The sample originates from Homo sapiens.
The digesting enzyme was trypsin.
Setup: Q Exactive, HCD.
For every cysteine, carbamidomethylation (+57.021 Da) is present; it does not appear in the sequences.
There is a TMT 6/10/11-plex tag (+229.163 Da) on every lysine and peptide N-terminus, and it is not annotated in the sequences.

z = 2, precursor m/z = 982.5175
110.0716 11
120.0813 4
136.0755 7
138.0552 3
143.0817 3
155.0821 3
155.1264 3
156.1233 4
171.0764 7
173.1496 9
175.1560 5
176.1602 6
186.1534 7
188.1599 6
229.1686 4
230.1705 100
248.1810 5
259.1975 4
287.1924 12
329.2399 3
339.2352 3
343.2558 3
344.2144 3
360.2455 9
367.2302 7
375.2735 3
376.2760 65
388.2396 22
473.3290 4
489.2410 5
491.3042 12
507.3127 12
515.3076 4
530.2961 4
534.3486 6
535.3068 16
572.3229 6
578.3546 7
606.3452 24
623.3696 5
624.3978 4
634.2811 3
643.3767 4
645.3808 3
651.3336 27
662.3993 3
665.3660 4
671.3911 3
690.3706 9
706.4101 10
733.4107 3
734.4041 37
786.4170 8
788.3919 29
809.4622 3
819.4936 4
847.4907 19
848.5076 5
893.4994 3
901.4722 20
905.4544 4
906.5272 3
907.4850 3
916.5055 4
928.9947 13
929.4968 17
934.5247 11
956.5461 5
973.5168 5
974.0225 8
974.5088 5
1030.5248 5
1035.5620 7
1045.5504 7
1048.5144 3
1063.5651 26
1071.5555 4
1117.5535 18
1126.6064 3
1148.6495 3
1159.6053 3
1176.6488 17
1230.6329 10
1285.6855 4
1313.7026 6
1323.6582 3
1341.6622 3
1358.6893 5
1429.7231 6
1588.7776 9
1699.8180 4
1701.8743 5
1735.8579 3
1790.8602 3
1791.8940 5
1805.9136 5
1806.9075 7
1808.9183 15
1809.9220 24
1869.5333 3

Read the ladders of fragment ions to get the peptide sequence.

The precursor at m/z 982.5175 with charge 2+ has a neutral mass of 1963.020 Da.

The y ladder begins at 19.018 (water plus a proton) and is read from the C-terminus:
y1 376.2760: +357.2582 = K(+229.16)
y2 491.3042: +115.0282 = D
y3 651.3336: +160.0294 = C(+57.02)
y4 788.3919: +137.0583 = H
y5 901.4722: +113.0803 = L/I
y6 1030.5248: +129.0526 = E
y7 1117.5535: +87.0287 = S
y8 1230.6329: +113.0794 = L/I
y9 1358.6893: +128.0564 = Q
y10 1429.7231: +71.0338 = A
Step from the final y ion to the whole peptide (MH+): 534.30 = an unread stretch

b series read N-terminus first; origin at a proton (1.007):
b1 287.1924: +286.1851 = G with the terminal +229.16
b2 388.2396: +101.0472 = T
b3 535.3068: +147.0672 = F
b4 606.3452: +71.0384 = A
b5 734.4041: +128.0589 = Q
b6 847.4907: +113.0866 = L/I
b7 934.5247: +87.0340 = S
b8 1063.5651: +129.0404 = E
b9 1176.6488: +113.0837 = L/I
b10 1313.7026: +137.0538 = H
b12 1588.7776: +275.0750 = possibly C(+57.02) + D, or M(+15.99) + Q (order not shown)
Step from the last b ion to MH+ less water: 357.24 = K(+229.16)

Calculated mass 1963.024 Da; matched peptide GTFAQLSELHCDK. The steps do not tell L from I, so the letters chosen there are not shown by the ladders.

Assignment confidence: 99%
Assigned peaks: [(110.0716, "immonium H"), (120.0813, "immonium F"), (230.1705, "cleaved tag"), (259.1975, "a1"), (287.1924, "b1"), (360.2455, "a2"), (376.2760, "y1"), (388.2396, "b2"), (491.3042, "y2"), (507.3127, "a3"), (535.3068, "b3"), (578.3546, "a4"), (606.3452, "b4"), (651.3336, "y3"), (706.4101, "a5"), (734.4041, "b5"), (788.3919, "y4"), (819.4936, "a6"), (847.4907, "b6"), (901.4722, "y5"), (906.5272, "a7"), (916.5055, "b7-H2O"), (934.5247, "b7"), (973.5168, "p-H2O++"), (974.0225, "p-H2O++ M+1"), (1030.5248, "y6"), (1035.5620, "a8"), (1045.5504, "b8-H2O"), (1063.5651, "b8"), (1117.5535, "y7"), (1148.6495, "a9"), (1159.6053, "b9-NH3"), (1176.6488, "b9"), (1230.6329, "y8"), (1313.7026, "b10"), (1341.6622, "y9-NH3"), (1358.6893, "y9"), (1429.7231, "y10"), (1588.7776, "b12")]